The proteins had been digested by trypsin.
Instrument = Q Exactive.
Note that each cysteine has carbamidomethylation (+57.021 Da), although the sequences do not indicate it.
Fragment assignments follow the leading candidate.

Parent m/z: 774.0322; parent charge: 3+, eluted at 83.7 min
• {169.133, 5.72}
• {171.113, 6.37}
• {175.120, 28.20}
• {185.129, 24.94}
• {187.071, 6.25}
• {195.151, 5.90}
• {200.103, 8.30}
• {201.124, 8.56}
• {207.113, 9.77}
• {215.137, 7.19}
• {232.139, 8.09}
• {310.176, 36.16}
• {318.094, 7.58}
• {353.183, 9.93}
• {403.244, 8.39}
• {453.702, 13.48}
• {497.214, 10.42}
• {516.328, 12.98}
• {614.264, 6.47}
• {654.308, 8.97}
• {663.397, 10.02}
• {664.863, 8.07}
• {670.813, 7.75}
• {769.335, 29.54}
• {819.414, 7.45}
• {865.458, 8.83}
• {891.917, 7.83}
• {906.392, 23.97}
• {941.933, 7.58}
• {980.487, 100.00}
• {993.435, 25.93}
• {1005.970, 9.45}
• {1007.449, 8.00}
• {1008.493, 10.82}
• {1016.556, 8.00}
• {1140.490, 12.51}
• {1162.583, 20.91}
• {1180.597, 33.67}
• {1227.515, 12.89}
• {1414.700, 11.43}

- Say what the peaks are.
  y2 310.176
y5 654.308
y6 769.335
y7 906.392
y7 2+ 453.702
y8 993.435
y8 2+ 497.214
y9 1140.490
y10 1227.515
y10 2+ 614.264
y11 2+ 670.813
b3 403.244
b4 516.328
b5 663.397
b7 865.458
b8 980.487
b10 1180.597
b12 1414.700
b16 2+ 941.933
b17 2+ 1005.970
b10-H2O 1162.583
internal LS 201.124
internal SDD 318.094

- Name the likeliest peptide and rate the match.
    RFVLFSDDLSFSHDDTQYK (99%)

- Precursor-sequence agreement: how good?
  Expected m/z 774.0342; deviation -2.6 ppm.

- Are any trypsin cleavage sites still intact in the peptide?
  Yes: after R1 (1 in all).